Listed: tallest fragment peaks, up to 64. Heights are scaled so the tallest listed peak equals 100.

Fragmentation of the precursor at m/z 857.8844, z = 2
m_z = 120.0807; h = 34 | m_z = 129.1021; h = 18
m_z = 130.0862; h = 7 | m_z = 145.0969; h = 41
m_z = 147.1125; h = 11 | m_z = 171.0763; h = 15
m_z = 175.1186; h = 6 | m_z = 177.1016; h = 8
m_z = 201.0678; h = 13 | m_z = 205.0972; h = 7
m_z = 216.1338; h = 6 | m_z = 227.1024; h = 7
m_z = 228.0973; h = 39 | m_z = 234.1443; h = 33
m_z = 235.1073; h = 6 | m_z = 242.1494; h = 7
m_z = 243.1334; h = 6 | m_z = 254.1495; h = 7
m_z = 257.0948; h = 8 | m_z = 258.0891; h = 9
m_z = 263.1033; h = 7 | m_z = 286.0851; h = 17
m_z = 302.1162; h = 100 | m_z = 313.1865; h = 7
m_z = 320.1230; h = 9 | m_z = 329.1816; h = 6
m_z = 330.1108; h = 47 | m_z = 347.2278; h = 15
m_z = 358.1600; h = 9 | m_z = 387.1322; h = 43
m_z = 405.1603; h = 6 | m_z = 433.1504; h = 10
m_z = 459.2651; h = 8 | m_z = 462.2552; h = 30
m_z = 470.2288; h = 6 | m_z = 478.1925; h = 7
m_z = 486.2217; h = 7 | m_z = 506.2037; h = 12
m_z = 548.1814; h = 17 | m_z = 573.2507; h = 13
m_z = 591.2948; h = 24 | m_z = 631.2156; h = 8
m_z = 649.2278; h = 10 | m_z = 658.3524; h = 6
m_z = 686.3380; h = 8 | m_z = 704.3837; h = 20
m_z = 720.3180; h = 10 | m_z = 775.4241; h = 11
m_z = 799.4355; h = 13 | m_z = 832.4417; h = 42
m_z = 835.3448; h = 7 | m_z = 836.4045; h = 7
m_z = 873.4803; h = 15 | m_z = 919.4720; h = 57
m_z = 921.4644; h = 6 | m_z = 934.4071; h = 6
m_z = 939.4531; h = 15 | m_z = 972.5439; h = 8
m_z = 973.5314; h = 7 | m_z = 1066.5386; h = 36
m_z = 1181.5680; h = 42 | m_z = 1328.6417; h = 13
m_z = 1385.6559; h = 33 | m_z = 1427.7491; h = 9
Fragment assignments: 302.1162 -> a2; 919.4720 -> y9; 330.1108 -> b2; 387.1322 -> b3; 1181.5680 -> y11; 832.4417 -> y8; 1066.5386 -> y10; 120.0807 -> immonium F; 1385.6559 -> y13; 234.1443 -> y2; 462.2552 -> y4; 591.2948 -> y5; 704.3837 -> y6; 129.1021 -> y1-H2O; 548.1814 -> internal C[Nethylmaleimide]GFD; 286.0851 -> internal C[Nethylmaleimide]G; 347.2278 -> y3; 1328.6417 -> y12; 775.4241 -> y7; 147.1125 -> y1; 433.1504 -> internal C[Nethylmaleimide]GF; 649.2278 -> b5; 258.0891 -> internal C[Nethylmaleimide]G-CO; 320.1230 -> internal GFD; 358.1600 -> internal LED; 177.1016 -> internal GF-CO; 631.2156 -> b5-H2O; 242.1494 -> internal GAL; 130.0862 -> y1-NH3; 263.1033 -> internal FD; 205.0972 -> internal GF; 216.1338 -> y2-H2O; 235.1073 -> internal FS; 243.1334 -> internal LE; 329.1816 -> internal SGAL
First choice: TC[Nethylmaleimide]GFDFSGALEDISK
How sure: 99%
Modified residues: N-ethylmaleimide on C2; Precursor mass error: -0.8 ppm; Explained intensity: 71%; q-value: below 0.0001; Measured neutral mass: 1713.754 Da; Order not fixed by the main ion series: T1-C2

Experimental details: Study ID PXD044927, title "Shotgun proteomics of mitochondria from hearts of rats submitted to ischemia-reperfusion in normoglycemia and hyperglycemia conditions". The sample was sourced from Rattus norvegicus. Study of how hyperglycemia affects heart sensitivity to ischemia-reperfusion. Isolated rat hearts were perfused ex vivo with normoglycemic or hyperglycemic Krebs-Henseleit buffer and submitted to ischemia-reperfusion, and cardiac mitochondria were analysed by label-free shotgun proteomics. Experimental condition: material: cardiac mitochondria; treatment: ex vivo ischemia-reperfusion; medium: hyperglycemic Krebs-Henseleit buffer. Cleavage enzyme: trypsin. Data were collected on Q Exactive HF.